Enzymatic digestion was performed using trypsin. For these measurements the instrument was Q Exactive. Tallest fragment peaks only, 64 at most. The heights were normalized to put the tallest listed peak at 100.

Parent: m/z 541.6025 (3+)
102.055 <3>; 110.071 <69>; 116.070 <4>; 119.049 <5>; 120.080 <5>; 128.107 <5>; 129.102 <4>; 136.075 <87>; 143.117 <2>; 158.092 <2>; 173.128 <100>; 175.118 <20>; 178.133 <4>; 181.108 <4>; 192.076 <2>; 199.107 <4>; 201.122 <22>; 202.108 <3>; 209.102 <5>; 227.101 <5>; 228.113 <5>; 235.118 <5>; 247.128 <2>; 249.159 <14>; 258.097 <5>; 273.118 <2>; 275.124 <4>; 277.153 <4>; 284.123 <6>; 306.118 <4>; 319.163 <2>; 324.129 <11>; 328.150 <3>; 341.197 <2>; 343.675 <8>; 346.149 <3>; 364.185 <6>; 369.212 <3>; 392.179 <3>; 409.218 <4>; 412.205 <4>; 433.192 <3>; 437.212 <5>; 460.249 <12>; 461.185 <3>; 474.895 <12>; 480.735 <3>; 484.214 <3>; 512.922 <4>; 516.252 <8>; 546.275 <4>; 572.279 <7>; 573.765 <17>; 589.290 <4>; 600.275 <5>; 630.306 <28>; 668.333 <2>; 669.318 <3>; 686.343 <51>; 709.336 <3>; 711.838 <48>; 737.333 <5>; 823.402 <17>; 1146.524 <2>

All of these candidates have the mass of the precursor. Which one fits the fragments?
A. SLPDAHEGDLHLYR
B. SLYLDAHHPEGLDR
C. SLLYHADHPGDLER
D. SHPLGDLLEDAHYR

Candidate B.

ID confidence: confident
Interpreted peaks: 102.055 imm. E, 110.071 imm. H, 136.075 imm. Y, 158.092 y1-NH3, 173.128 a2, 175.118 y1, 181.108 internal AH-CO, 199.107 internal PE-CO, 201.122 b2, 209.102 internal AH, 227.101 internal PE, 235.118 internal HP, 247.128 internal HH-CO, 249.159 internal LY-CO, 273.118 y2-NH3, 275.124 internal HH, 277.153 internal LY, 284.123 internal PEG, 324.129 internal DAH, 343.675 y6++, 364.185 b3, 392.179 internal YLD, 412.205 y7++, 437.212 internal LDAH, 460.249 y4, 461.185 internal DAHH, 474.895 y12+++, 480.735 y8++, 516.252 y9++, 573.765 y10++, 589.290 y5, 630.306 y11++, 668.333 y6-H2O, 669.318 y6-NH3, 686.343 y6, 711.838 y12++, 823.402 y7, 1146.524 y10